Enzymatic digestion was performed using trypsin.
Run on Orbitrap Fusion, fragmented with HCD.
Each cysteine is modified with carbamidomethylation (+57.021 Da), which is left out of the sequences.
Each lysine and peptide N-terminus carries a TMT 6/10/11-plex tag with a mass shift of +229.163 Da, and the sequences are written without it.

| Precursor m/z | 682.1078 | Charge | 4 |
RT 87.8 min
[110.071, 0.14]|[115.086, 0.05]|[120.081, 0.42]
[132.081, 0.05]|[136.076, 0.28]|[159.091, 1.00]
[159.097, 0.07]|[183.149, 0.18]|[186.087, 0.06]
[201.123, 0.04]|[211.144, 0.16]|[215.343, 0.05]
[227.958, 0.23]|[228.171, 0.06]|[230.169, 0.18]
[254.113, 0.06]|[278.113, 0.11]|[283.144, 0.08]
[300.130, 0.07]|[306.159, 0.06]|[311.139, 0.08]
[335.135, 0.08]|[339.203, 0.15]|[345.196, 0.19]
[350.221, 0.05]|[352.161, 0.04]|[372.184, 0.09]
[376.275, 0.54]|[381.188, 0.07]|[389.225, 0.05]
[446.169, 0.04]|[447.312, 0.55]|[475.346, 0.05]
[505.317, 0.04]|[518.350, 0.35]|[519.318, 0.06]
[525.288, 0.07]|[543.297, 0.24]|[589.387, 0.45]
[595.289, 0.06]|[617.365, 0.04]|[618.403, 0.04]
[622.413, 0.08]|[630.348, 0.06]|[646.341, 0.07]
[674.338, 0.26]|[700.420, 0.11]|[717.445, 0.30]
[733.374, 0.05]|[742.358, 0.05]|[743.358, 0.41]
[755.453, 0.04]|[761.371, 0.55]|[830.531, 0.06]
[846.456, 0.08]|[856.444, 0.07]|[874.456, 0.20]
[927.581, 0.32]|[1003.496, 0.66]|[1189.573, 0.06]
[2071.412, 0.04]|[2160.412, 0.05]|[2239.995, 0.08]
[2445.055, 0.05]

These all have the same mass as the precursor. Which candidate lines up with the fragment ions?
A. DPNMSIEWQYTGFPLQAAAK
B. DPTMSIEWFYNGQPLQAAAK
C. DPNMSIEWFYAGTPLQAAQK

Answer: B (DPTMSIEWFYNGQPLQAAAK). Count the b and y ions that match: 8 for A, 14 for B and 2 for C.

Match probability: 99%
Assignments: imm. F (120.081), imm. Y (136.076), imm. W (159.091), int PL-CO (183.149), int GQ (186.087), int SI (201.123), int PL (211.144), tag ion (230.169), int YN (278.113), int FY-CO (283.144), int NGQ (300.130), int FY (311.139), int YNG (335.135), int QPL (339.203), b1 (345.196), y1 (376.275), y2 (447.312), y3 (518.350), b3-H2O (525.288), b3 (543.297), y4 (589.387), a4 (646.341), b4 (674.338), y5-NH3 (700.420), y5 (717.445), a5 (733.374), b5-H2O (743.358), b5 (761.371), y6 (830.531), a6 (846.456), b6-H2O (856.444), b6 (874.456), y7 (927.581), b7 (1003.496), b8 (1189.573)